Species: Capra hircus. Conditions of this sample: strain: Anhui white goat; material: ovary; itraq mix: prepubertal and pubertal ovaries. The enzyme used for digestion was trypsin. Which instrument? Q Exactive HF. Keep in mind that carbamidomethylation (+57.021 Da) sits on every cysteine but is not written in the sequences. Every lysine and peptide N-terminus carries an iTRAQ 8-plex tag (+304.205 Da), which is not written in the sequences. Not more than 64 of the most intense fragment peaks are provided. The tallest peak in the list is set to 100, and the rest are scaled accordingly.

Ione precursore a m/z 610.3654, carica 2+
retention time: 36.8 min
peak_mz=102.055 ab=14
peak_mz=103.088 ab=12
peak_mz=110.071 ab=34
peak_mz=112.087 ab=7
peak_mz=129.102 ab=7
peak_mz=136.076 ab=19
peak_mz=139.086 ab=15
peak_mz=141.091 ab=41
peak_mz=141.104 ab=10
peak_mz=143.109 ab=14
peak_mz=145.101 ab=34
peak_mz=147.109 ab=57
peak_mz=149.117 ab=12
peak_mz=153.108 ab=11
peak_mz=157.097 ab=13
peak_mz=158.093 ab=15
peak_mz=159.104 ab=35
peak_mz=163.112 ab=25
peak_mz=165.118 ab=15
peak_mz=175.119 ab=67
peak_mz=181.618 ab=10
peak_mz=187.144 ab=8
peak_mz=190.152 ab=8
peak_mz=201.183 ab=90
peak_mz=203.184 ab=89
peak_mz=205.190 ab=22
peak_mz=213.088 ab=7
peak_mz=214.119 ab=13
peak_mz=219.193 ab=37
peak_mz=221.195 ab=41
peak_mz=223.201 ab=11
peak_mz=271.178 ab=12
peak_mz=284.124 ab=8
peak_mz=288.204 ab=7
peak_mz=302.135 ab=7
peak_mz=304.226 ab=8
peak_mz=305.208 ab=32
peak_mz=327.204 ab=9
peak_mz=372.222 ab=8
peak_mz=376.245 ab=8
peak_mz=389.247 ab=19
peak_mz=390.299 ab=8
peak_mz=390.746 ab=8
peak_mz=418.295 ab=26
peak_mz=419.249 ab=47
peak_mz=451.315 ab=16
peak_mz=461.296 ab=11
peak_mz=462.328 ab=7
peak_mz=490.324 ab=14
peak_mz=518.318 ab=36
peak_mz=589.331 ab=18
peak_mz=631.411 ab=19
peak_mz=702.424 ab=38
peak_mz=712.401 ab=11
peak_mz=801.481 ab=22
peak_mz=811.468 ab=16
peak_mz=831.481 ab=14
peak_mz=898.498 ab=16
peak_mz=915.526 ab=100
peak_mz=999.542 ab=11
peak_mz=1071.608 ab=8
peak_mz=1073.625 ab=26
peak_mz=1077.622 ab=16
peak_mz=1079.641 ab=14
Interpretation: NVIAETIR
Estimated confidence: 0.99
Modified residues: only the fixed ones | Calculated monoisotopic mass: 1218.7239 Da | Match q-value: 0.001
Interpreted peaks: y1 175.119, y2 288.204, y3 389.247, y5 589.331, y6 702.424, y7 801.481, b1 419.249, b2 518.318, b3 631.411, b5 831.481, y1-NH3 158.093, y2-NH3 271.178, y3-NH3 372.222, b6-NH3 915.526, a2 490.324, int AET-H2O 284.124, int AET 302.135, imm(E) 102.055, imm(R-NH3) 112.087